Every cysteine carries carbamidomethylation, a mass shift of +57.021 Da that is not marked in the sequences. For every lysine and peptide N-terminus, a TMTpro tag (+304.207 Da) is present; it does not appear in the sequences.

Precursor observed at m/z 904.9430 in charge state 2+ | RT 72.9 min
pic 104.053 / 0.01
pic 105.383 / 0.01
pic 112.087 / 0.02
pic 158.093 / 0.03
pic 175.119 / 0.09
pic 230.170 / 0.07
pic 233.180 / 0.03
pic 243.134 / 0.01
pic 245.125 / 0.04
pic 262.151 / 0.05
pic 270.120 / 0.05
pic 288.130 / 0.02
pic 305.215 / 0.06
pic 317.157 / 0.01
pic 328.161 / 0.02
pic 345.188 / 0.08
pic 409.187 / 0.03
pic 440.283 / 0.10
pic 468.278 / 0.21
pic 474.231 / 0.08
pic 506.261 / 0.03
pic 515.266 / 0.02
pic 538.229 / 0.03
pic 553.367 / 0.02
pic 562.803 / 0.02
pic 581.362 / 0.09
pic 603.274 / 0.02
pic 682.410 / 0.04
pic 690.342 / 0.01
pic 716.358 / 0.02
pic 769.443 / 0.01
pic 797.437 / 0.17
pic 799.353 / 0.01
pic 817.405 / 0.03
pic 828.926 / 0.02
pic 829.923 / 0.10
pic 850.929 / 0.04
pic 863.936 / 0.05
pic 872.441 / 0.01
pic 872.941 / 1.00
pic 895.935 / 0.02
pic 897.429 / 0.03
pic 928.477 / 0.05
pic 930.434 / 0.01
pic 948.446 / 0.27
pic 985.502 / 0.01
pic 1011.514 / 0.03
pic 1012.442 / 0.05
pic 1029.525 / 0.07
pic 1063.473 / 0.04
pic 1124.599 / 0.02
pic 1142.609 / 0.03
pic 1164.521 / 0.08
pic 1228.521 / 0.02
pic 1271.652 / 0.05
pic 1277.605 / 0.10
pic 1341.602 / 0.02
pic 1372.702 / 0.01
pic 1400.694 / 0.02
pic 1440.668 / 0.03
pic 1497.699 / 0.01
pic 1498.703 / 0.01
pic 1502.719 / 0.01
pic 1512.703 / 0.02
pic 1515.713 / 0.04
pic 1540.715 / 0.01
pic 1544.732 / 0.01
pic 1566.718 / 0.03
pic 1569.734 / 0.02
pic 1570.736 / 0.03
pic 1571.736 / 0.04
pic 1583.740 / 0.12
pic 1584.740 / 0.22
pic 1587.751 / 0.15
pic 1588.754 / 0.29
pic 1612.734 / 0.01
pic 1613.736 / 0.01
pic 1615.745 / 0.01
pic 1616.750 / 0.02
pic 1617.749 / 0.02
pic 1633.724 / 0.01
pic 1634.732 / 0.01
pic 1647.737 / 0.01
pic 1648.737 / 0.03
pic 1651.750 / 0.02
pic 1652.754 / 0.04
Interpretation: YLTDMTLEEM[Oxidation]SR (35%); alternatively YLTDMTIEEM[Oxidation]SR (35%); alternatively YITDMTLEEM[Oxidation]SR (15%); alternatively YITDMTIEEM[Oxidation]SR (10%)
The sequence fits with Ile and with Leu.
Precursor neutral mass: 1807.871 Da
Annotated peaks, assuming the first: y1 175.119; y2 262.151; y3 409.187; y4 538.229; y8 1012.442; y10 1228.521; y11 1341.602; b1 468.278; b2 581.362; b3 682.410; b4 797.437; b5 928.477; b6 1029.525; b7 1142.609; b8 1271.652; b9 1400.694; y1-NH3 158.093; y2-NH3 245.125; y3-CH4SO 345.188; y4-CH4SO 474.231; y5-CH4SO 603.274; y6-CH4SO 716.358; y7-CH4SO 817.405; y8-CH4SO 948.446; y9-CH4SO 1063.473; y10-CH4SO 1164.521; y11-CH4SO 1277.605; b6-H2O 1011.514; b7-H2O 1124.599; b11-H2O 1616.750; a1 440.283; a2 553.367; a4 769.443; a9 1372.702; prec-CH4SO++ 872.941; prec-H2O++ 895.935; M immonium 104.053; R-NH3 immonium 112.087; whole tag 305.215; b11-H2O isotope 1617.749

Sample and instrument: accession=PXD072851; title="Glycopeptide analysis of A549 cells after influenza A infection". The sample: organism: Homo sapiens; influenza A virus; strain: A549; material: cells; fraction: F14. Enzyme used for proteolysis: trypsin. The technique used to fragment the peptides was HCD.